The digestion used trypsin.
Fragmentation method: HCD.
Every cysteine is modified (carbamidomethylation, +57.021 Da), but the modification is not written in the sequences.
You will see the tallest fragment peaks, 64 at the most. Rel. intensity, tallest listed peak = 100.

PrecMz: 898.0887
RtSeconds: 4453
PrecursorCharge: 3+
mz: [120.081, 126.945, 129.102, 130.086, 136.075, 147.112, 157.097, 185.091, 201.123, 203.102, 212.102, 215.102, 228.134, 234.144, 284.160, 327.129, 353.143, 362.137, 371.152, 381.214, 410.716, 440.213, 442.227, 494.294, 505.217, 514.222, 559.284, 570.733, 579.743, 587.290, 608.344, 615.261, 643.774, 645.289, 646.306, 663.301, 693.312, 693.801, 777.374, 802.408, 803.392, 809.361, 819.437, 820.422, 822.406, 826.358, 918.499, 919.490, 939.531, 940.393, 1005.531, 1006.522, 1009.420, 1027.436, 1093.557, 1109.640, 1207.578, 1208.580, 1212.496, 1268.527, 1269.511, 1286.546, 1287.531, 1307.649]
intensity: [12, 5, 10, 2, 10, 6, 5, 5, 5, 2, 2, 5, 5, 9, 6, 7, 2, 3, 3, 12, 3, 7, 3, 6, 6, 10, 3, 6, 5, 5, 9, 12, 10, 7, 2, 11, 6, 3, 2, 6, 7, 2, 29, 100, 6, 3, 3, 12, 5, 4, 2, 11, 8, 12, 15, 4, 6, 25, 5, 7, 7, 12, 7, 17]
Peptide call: TTVM[+15.9949]DVYNSMAGVVDSSVPN[+0.9840]NLFSK
Conf.: 80%
Other contenders: TTVM[+15.9949]DVYNSMAGVVDSSVPNN[+0.9840]LFSK - 15%
The fragments leave the site open.
Neutral mass: 2691.244 Da
What each peak is (top candidate): 147.11 -> y(1)+; 234.14 -> y(2)+; 381.21 -> y(3)+; 494.29 -> y(4)+; 608.34 -> y(5)+; 820.42 -> y(7)+; 410.72 -> y(7)++; 919.49 -> y(8)+; 1006.52 -> y(9)+; 1093.56 -> y(10)+; 1208.58 -> y(11)+; 1307.65 -> y(12)+; 203.10 -> b(2)+; 663.30 -> b(6)+; 826.36 -> b(7)+; 940.39 -> b(8)+; 1027.44 -> b(9)+; 1286.55 -> b(12)+; 129.10 -> y(1)-H2O+; 130.09 -> y(1)-NH3+; 802.41 -> y(7)-H2O+; 803.39 -> y(7)-NH3+; 185.09 -> b(2)-H2O+; 284.16 -> b(3)-H2O+; 645.29 -> b(6)-H2O+; 1009.42 -> b(9)-H2O+; 1212.50 -> b(11)-NH3+; 1268.53 -> b(12)-H2O+; 1269.51 -> b(12)-NH3+; 157.10 -> internal-GV; 201.12 -> internal-TV; 215.10 -> internal-DV; 228.13 -> internal-NL; 327.13 -> internal-PN[+0.9840]N; 362.14 -> internal-VM[+15.9949]D; 440.21 -> internal-PN[+0.9840]NL; 120.08 -> immonium F; 136.08 -> immonium Y